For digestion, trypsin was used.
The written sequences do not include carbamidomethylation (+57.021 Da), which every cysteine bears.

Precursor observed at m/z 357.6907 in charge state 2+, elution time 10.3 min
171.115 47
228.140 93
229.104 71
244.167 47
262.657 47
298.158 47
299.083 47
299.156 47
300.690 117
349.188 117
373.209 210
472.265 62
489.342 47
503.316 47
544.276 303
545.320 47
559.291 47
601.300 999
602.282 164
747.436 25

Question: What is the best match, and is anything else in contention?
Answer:
1. LGGNPEK 99%

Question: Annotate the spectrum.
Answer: y6 at 601.30; y5 at 544.28; y3 at 373.21; precursor-NH3^2 at 349.19; b3 at 228.14; b2 at 171.12